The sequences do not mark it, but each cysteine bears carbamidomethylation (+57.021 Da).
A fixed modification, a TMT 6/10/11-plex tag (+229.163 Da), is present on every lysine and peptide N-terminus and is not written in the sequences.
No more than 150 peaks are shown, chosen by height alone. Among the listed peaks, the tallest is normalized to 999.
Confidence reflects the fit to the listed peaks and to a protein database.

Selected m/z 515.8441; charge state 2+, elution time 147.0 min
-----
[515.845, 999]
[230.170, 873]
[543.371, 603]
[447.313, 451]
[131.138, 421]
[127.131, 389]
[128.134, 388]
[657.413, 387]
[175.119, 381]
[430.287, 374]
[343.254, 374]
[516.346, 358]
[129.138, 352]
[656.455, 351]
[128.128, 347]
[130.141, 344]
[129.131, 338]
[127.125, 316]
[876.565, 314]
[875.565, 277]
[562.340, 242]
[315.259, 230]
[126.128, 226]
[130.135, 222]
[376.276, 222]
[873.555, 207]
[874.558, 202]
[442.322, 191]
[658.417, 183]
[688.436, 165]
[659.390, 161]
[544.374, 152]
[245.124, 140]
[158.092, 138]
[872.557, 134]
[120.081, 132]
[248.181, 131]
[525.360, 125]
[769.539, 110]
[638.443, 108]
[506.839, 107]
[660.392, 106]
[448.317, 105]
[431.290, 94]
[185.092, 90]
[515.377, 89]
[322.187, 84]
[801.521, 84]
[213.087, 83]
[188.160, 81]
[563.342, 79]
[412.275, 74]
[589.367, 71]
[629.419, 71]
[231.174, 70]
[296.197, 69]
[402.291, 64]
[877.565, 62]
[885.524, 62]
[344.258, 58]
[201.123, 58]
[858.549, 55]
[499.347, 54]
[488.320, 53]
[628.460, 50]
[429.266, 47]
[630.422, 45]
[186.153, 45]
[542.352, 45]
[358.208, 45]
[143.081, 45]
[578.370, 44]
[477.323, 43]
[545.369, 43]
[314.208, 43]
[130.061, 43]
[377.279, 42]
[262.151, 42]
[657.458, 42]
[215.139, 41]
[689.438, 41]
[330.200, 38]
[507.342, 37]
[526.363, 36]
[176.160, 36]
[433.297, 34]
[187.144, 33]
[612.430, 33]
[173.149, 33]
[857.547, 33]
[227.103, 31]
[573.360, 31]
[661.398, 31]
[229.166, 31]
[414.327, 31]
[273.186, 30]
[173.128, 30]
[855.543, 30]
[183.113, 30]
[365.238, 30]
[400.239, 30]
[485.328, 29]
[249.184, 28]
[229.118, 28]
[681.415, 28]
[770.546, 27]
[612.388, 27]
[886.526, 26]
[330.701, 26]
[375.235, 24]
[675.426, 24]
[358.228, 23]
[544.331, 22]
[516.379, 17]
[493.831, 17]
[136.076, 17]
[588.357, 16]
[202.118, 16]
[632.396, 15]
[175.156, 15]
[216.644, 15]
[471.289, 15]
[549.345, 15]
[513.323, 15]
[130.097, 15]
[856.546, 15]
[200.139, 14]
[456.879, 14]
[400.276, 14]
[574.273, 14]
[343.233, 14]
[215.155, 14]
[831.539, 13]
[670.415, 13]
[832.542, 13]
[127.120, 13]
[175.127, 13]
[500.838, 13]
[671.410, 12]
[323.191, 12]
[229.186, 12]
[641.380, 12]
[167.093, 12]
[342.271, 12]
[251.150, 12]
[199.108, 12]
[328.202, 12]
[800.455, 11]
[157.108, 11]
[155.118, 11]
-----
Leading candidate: LVTLLSR
Probability correct: 80%
Next best: LVTLISR [20%]
Observed mass: 1029.674 Da
Explained peaks for the leading candidate:
- y(1), 175.119
- y(2), 262.151
- y(3), 375.235
- y(4), 488.320
- y(5), 589.367
- y(6), 688.436
- b(1), 343.254
- b(2), 442.322
- b(3), 543.371
- b(4), 656.455
- b(5), 769.539
- y(1)-18, 157.108
- y(1)-17, 158.092
- y(2)-17, 245.124
- y(3)-17, 358.208
- y(4)-17, 471.289
- y(6)-17, 671.410
- b(3)-18, 525.360
- b(4)-18, 638.443
- a(1), 315.259
- a(2), 414.327
- a(4), 628.460
- prec-18^2, 506.839
- prec^2, 515.845
- internal-VTL-18, 296.197
- internal-VTL, 314.208
- tag ion, 230.170
- tag reporter, 126.128
- tag reporter, 127.120
- tag reporter, 127.125
- tag reporter, 127.131
- tag reporter, 128.128
- tag reporter, 128.134
- tag reporter, 129.131
- tag reporter, 129.138
- tag reporter, 130.135
- tag reporter, 130.141
- tag reporter, 131.138
- tag ion M+1, 231.174
- b(1) M+1, 344.258
- prec-18^2 M+1, 507.342
- prec^2 M+1, 516.346
- b(3)-18 M+1, 526.363
- b(3) M+1, 544.374
- b(4) M+1, 657.458
- y(6) M+1, 689.438
- b(5) M+1, 770.546
Further peaks fit a co-eluting peptide: LSLNIDPDAK, charge 3, m/z 515.31; its peaks: y(1) 376.276, b(2) 430.287, y(2) 447.313, y(3) 562.340, b(4) 657.413, y(4) 659.390, b(6) 885.524

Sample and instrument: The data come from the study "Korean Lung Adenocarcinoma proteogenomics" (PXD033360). Biological source: Homo sapiens. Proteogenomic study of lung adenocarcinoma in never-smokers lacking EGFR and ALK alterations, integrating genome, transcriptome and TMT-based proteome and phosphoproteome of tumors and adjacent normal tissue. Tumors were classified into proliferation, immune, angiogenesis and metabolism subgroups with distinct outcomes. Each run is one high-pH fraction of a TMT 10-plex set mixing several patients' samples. Sample conditions: material: lung tissue; clinical group: never-smoker lung adenocarcinoma without EGFR or ALK alteration; extract: tryptic peptides, high-pH reversed-phase fraction, global proteome; fraction: 6. Protease used: trypsin. The instrument was Q Exactive, and the fragmentation method was HCD.